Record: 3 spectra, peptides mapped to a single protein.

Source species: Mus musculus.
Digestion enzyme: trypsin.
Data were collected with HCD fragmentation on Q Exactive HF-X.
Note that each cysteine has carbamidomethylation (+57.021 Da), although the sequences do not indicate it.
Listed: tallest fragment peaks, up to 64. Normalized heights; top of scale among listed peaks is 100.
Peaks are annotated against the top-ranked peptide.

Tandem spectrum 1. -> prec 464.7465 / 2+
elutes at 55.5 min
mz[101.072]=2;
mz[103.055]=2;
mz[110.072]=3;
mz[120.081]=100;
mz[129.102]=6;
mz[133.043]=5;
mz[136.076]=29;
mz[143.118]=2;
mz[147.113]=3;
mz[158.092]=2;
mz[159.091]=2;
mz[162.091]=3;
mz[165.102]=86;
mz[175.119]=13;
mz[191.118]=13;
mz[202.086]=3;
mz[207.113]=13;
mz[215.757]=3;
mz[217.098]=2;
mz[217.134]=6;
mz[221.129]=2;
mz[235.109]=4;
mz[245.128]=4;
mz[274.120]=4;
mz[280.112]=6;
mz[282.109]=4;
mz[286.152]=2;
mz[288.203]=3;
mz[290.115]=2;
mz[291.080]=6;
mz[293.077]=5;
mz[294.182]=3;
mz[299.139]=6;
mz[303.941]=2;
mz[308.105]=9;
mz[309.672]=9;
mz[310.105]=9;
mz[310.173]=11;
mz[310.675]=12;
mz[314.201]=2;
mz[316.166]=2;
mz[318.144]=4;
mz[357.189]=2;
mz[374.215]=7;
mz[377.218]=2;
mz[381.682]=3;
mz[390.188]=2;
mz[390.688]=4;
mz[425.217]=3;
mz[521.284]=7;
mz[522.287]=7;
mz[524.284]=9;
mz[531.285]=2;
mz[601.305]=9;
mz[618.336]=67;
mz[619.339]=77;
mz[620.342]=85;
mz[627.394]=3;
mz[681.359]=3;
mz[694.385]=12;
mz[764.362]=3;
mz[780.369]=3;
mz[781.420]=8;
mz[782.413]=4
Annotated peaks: {"F immonium": 120.081, "Y immonium": 136.076, "y1-NH3": 158.092, "y1": 175.119, "a2": 207.113, "b2-H2O": 217.098, "b2": 235.109, "y2-NH3": 245.128, "b3-H2O": 274.120, "y5-NH3^2": 310.675, "y3": 425.217, "y4": 524.284, "y5-NH3": 620.342, "y6": 694.385, "y7": 781.420}
Shortlist:
1. FSGIVYSR | 99%

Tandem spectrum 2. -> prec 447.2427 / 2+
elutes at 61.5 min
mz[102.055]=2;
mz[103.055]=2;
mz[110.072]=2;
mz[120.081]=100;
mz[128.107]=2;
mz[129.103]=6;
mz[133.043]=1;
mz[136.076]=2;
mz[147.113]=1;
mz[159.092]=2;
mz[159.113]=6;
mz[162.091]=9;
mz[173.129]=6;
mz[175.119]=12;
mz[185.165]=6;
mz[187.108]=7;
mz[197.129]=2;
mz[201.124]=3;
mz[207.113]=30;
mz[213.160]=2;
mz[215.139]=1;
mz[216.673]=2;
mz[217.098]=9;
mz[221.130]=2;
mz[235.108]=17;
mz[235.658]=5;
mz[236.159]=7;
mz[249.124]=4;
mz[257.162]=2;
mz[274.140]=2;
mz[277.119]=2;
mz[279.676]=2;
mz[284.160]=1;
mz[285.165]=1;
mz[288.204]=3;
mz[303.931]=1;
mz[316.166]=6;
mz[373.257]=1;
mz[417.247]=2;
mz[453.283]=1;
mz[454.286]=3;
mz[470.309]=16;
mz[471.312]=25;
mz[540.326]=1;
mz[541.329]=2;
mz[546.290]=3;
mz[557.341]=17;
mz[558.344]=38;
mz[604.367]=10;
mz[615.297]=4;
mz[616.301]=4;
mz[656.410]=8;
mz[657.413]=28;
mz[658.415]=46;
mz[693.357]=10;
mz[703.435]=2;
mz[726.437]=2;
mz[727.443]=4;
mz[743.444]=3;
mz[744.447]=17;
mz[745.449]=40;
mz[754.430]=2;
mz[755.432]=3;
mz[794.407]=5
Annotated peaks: {"E immonium": 102.055, "F immonium": 120.081, "a2": 173.129, "y1": 175.119, "b2": 201.124, "y2": 288.204, "y3": 417.247, "y4": 546.290, "y5": 693.357, "y6": 794.407}
Shortlist:
1. VTFEELR | 99%
Likely co-fragmented peptide: FSVSPVVR (2+), giving b2 235.108, y3 373.257, y4 470.309, y5 557.341, y6 656.410, y7 743.444

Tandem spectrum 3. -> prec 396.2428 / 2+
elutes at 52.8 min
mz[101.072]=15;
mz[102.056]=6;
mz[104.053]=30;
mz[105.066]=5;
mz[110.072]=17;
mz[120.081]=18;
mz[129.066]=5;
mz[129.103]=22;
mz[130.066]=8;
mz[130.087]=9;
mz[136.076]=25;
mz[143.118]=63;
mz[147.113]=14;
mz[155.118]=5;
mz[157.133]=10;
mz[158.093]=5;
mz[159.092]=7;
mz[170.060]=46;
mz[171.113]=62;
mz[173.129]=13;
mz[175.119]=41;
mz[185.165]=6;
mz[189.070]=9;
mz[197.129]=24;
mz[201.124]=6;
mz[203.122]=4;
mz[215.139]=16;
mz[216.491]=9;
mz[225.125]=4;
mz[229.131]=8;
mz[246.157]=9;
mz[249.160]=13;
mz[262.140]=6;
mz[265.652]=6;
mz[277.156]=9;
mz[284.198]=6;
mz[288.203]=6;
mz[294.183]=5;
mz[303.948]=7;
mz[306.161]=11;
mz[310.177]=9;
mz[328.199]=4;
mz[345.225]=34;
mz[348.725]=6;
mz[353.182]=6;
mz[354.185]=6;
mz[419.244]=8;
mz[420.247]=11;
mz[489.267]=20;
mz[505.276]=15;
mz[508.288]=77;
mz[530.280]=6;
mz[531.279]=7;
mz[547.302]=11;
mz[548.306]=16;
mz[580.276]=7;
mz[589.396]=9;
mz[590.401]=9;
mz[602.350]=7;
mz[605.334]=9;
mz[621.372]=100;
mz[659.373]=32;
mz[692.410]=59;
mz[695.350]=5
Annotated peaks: {"Y immonium": 136.076, "a2": 143.118, "y1-NH3": 158.093, "b2": 171.113, "y1": 175.119, "y2-NH3": 229.131, "y2": 246.157, "int(LY-CO)": 249.160, "int(LY)": 277.156, "b3": 284.198, "y3-NH3": 328.199, "y3": 345.225, "y4": 508.288, "y5": 621.372, "y6": 692.410}
Shortlist:
1. VALYVAR | 99%

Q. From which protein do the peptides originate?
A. Acetoacetyl-CoA synthetase (Aacs, Q9D2R0).

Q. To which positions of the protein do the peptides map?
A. FSGIVYSR (68-75), VALYVAR (114-120), VTFEELR (129-135).

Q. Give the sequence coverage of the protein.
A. The peptides cover 22 of the 672 residues, i.e. 3%.